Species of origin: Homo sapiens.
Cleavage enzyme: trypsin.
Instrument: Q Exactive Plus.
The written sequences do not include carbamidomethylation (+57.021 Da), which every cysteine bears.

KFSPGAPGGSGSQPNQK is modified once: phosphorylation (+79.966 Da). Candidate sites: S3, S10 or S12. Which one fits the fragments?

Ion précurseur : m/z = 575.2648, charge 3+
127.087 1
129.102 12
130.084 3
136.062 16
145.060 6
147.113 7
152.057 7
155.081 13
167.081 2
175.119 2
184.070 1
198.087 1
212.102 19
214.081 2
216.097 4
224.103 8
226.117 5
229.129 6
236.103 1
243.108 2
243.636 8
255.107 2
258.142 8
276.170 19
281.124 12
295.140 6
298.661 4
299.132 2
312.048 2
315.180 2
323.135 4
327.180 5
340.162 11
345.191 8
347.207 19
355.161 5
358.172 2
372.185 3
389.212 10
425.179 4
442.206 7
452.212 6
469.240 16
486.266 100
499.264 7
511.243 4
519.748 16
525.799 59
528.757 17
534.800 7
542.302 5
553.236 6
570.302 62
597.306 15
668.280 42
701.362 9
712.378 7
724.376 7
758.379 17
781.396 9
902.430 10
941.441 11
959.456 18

The site is S3: KFS(ph)PGAPGGSGSQPNQK. There is a fit between y11^2+ at 528.757, y9 at 902.430 and y10 at 959.456 and S3, and none between y11^2+ at 528.757, y9 at 902.430 and y10 at 959.456 and S10. The ions y11^2+ at 528.757, y7 at 758.379 and y10 at 959.456 fit S3 and not S12.

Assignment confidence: 99%
Peak assignments:
127.09: int PG-28
129.10: y1-18
130.08: y1-17
145.06: int GS
147.11: y1
155.08: int PG
198.09: int SQ-18
212.10: int PN
216.10: int SQ
226.12: int QP
243.11: int NQ
243.64: y4^2+
258.14: y2-17
276.17: b2
299.13: int PGGS
340.16: int QPN
345.19: b3-98
372.19: y3-17
389.21: y3
469.24: y4-17
486.27: y4
499.26: b5-98
519.75: y11-18^2+
528.76: y11^2+
570.30: b6-98
668.28: b6
701.36: y6
724.38: b8-98
758.38: y7
781.40: b9-98
902.43: y9
941.44: y10-18
959.46: y10